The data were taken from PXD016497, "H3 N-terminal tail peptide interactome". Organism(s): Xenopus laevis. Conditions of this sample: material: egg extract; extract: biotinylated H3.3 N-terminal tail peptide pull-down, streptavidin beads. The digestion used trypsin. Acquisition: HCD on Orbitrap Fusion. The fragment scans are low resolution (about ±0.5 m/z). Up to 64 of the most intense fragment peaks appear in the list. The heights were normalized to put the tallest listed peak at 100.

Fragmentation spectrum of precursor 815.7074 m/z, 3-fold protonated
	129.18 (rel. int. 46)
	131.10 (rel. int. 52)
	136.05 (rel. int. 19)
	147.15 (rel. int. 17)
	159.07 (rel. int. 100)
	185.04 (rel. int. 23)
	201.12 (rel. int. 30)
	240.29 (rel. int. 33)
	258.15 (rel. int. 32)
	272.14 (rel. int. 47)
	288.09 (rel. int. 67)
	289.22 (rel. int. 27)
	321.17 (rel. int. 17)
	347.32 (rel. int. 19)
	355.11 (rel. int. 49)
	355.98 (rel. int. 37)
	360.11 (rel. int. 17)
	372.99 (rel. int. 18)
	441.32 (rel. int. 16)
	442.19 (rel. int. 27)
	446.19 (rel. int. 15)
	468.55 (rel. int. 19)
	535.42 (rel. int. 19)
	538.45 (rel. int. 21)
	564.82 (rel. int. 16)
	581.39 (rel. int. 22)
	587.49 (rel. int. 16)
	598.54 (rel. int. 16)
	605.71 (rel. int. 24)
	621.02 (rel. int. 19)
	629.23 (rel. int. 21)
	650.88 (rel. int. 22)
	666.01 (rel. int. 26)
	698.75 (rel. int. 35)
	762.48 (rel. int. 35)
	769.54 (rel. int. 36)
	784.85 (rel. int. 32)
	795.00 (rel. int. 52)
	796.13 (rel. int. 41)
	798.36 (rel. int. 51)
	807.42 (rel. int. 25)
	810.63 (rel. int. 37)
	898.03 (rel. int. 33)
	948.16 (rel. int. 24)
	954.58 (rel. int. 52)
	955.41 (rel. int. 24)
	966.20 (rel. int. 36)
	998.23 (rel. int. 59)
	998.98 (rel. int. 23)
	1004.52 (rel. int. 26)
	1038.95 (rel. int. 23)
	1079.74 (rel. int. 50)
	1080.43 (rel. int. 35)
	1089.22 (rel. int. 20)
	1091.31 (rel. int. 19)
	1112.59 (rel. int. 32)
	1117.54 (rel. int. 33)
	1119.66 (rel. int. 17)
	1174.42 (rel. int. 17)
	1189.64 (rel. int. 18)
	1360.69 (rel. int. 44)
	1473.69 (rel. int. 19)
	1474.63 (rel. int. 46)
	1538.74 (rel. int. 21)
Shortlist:
1. SAEYSIEKPMEIM[Oxidation]DQDKQMR, probability 50%
2. SAEYSIEKPMEIMDQDKQM[Oxidation]R, probability 25%
3. SAEYSIEKPM[Oxidation]EIMDQDKQMR, probability 15%
Measured neutral mass: 2444.100 Da
Assigned peaks for the first candidate:
131.10 a2+
136.05 imm Y
159.07 b2+
288.09 b3+
538.45 b5+
769.54 y12++
898.03 y14++
954.58 y15++
998.23 y16++
1079.74 y17++